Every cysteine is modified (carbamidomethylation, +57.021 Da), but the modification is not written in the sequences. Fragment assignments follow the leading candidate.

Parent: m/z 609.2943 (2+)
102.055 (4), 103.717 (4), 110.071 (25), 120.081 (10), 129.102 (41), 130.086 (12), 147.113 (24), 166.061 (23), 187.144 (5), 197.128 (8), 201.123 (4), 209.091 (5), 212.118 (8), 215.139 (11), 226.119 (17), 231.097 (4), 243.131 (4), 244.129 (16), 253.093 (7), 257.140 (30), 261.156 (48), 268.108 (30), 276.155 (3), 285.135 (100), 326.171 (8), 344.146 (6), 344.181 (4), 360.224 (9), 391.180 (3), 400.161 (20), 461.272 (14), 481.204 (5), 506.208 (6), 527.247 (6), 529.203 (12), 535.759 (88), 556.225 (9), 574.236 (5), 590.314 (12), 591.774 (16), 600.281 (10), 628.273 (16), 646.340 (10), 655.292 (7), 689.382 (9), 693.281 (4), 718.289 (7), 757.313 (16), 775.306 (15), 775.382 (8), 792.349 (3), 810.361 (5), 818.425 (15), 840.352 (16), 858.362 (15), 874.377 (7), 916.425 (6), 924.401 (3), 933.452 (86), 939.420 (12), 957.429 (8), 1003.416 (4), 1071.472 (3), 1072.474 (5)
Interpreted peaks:
- 147.11: y1
- 261.16: y2
- 360.22: y3
- 461.27: y4
- 590.31: y5
- 689.38: y6
- 818.43: y7
- 933.45: y8
- 535.76: y9++
- 285.14: b2
- 400.16: b3
- 529.20: b4
- 628.27: b5
- 757.31: b6
- 858.36: b7
- 957.43: b8
- 1071.47: b9
- 129.10: y1-H2O
- 130.09: y1-NH3
- 244.13: y2-NH3
- 916.43: y8-NH3
- 527.25: y9-NH3++
- 840.35: b7-H2O
- 939.42: b8-H2O
- 257.14: a2
- 600.28: a5
- 201.12: internal TV
- 231.10: internal ET
- 253.09: internal HD
- 344.15: internal DEV
- 481.20: internal HDEV
- 102.06: immonium E
- 110.07: immonium H
- 120.08: immonium F
Candidate: FHDEVETVNK - very high
Chemical formula: C53H80N14O19
Theoretical neutral mass: 1216.5724 Da
Share of listed intensity explained: 74%
Cleavages seen: 9 of 9
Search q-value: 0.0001
Observed mass: 1216.574 Da

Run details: Peptides were generated by digestion with trypsin. Spectra were recorded on Orbitrap Exploris 480 using HCD fragmentation.